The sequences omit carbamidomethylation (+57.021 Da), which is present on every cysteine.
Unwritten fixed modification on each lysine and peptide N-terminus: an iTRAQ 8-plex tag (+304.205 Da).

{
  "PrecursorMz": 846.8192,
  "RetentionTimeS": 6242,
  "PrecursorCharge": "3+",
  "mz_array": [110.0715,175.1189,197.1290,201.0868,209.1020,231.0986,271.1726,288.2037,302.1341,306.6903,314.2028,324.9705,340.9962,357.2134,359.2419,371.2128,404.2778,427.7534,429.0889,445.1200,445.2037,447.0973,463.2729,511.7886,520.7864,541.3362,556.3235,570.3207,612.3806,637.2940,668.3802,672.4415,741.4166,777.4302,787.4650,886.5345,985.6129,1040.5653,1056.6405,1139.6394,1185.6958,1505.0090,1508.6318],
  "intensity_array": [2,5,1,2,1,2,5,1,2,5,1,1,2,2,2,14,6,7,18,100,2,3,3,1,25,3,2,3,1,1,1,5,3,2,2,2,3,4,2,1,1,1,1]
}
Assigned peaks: 175.1189 is y1 +R, 288.2037 is y2 +I, 359.2419 is y3 +A, 672.4415 is y6 +SIL, 787.4650 is y7 +D, 886.5345 is y8 +V, 985.6129 is y9 +V, 1056.6405 is y10 +A, 1185.6958 is y11 +E, 404.2778 is b1 +V, 541.3362 is b2 +H, 271.1726 is b2 2+, 612.3806 is b3 +A, 306.6903 is b3 2+, 741.4166 is b4 +E, 371.2128 is b4 2+, 427.7534 is b5 2+ +L, 463.2729 is b6 2+ +A, 1040.5653 is b7 +D, 520.7864 is b7 2+, 1139.6394 is b8 +V, 570.3207 is b8 2+, 777.4302 is b12 2+, 511.7886 is b7-H2O 2+, 668.3802 is b10-H2O 2+, 201.0868 is int AE, 209.1020 is int HA, 231.0986 is int TE, 302.1341 is int TEA, 314.2028 is int VLT, 110.0715 is Imm-H
Putative peptide: VHAELADVLTEAVVDSILAIR
ID confidence: high
Modifications: only the fixed ones | Matched intensity: 47% | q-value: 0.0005 | Neutral mass: 2537.436 Da | Order not fixed by the main ion series: L9-T10, S16-L18

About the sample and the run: Sampled organism(s): Rattus rattus. Digestion was done with trypsin. How were the spectra acquired? On LTQ Orbitrap Velos, using HCD.